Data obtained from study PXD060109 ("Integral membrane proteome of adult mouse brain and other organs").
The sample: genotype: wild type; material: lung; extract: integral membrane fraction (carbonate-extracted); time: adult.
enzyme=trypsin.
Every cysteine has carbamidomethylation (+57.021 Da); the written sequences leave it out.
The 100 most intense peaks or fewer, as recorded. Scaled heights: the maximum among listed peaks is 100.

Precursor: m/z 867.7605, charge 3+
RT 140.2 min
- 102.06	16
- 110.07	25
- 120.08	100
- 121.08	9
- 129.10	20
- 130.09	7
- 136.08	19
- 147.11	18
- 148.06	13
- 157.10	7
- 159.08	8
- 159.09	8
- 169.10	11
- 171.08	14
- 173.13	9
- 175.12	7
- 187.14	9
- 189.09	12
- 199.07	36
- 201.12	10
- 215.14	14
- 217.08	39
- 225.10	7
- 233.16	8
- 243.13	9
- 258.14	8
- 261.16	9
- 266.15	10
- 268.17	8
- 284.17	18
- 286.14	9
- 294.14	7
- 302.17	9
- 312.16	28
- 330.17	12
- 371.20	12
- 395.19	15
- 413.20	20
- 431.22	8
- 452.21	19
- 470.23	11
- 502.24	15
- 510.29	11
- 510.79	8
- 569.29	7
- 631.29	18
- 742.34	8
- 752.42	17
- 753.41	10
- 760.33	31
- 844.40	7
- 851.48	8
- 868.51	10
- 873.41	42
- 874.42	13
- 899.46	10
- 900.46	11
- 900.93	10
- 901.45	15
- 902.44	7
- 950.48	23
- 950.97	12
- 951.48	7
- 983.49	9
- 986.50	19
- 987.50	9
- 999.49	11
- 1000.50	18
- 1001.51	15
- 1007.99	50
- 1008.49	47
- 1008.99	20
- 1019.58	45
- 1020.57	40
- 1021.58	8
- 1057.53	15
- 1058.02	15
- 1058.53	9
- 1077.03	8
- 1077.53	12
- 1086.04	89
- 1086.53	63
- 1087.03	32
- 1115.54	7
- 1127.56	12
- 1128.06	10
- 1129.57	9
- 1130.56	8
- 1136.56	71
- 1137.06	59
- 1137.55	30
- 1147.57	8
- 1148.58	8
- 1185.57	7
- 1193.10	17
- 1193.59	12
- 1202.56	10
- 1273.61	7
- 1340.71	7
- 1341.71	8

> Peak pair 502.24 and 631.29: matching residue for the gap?
That is a gap of 129.05, so it matches glutamate (E) (residue mass 129.04).

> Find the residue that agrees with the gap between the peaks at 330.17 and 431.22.
Gap 101.05: threonine (T), residue mass 101.05.

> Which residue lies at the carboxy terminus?
Lysine (K).

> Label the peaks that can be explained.
y1 +K at 147.11, y2 +H at 284.17, y3 +S at 371.20, y4 +M at 502.24, y5 +E at 631.29, y6 +E at 760.33, y7 +L at 873.41, y8 +I at 986.50, y9 +E at 1115.54, y10 +S at 1202.56, y11 +A at 1273.61, y14(2+) +REE at 844.40, y15(2+) +L at 900.93, y16(2+) +V at 950.48, y17(2+) +D at 1007.99, y18(2+) +V at 1057.53, y19(2+) +G at 1086.04, y20(2+) +T at 1136.56, y21(2+) +L at 1193.10, b2 +ES at 217.08, b3 +L at 330.17, b4 +T at 431.22, y1-18 at 129.10, y1-17 at 130.09, y17-17(2+) at 999.49, y19-18(2+) at 1077.03, y20-18(2+) at 1127.56, b2-18 at 199.07, b3-18 at 312.16, b4-18 at 413.20, b5-18 at 470.23, b6-18 at 569.29, a1 at 102.06, a2 at 189.09, a3 at 302.17, internal GV at 157.10, internal TG at 159.08, internal SL-28 at 173.13, internal LT-28 at 187.14, internal SL at 201.12, internal LT at 215.14, internal SH at 225.10, internal EI at 243.13, internal TGV at 258.14, H immonium at 110.07, y7+i at 874.42, y16(2+)+i at 950.97, y16(2+)+2i at 951.48, y8+i at 987.50, y17(2+)+i at 1008.49, y17(2+)+2i at 1008.99, y19-18(2+)+i at 1077.53, y19(2+)+i at 1086.53, y19(2+)+2i at 1087.03, y20-18(2+)+i at 1128.06, y20(2+)+i at 1137.06, y20(2+)+2i at 1137.55

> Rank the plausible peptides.
ESLTGVDVLREEASEILEEMSHK (prob. 99%)